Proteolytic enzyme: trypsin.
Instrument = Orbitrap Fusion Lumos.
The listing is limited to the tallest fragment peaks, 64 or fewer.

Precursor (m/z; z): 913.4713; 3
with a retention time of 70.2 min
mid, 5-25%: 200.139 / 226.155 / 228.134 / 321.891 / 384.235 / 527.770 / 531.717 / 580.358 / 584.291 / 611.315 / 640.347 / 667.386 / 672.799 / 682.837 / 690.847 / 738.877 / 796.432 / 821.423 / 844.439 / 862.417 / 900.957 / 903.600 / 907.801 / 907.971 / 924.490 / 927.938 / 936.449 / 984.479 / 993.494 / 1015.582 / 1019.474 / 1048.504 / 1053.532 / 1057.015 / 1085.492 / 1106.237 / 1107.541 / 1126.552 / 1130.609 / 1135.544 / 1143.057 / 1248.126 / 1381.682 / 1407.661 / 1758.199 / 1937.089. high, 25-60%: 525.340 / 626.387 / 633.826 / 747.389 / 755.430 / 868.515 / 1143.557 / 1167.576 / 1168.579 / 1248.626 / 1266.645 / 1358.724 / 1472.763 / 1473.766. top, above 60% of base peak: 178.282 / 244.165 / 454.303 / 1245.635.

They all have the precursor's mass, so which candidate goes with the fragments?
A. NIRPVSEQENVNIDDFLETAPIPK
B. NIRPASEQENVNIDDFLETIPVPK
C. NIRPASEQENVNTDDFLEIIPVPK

Option: A; peptide: NIRPVSEQENVNIDDFLETAPIPK.

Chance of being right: 99%
Explained peaks:
| m/z | ion |
|---|---|
| 200.139 | a2 |
| 226.155 | y2-18 |
| 228.134 | b2 |
| 244.165 | y2 |
| 384.235 | b3 |
| 454.303 | y4 |
| 525.340 | y5 |
| 580.358 | b5 |
| 584.291 | b10^2 |
| 626.387 | y6 |
| 633.826 | b11^2 |
| 667.386 | b6 |
| 690.847 | b12^2 |
| 738.877 | b13-17^2 |
| 747.389 | b13^2 |
| 755.430 | y7 |
| 796.432 | b7 |
| 862.417 | b15^2 |
| 868.515 | y8 |
| 907.801 | parent-17^3 |
| 907.971 | y16^2 |
| 924.490 | b8 |
| 1015.582 | y9 |
| 1048.504 | b18-17^2 |
| 1053.532 | b9 |
| 1057.015 | b18^2 |
| 1107.541 | b19^2 |
| 1130.609 | y10 |
| 1143.057 | b20^2 |
| 1167.576 | b10 |
| 1168.579 | b10+i |
| 1245.635 | y11 |
| 1248.126 | b22^2 |
| 1248.626 | b11-18 |
| 1266.645 | b11 |
| 1358.724 | y12 |
| 1472.763 | y13 |
| 1473.766 | y13+i |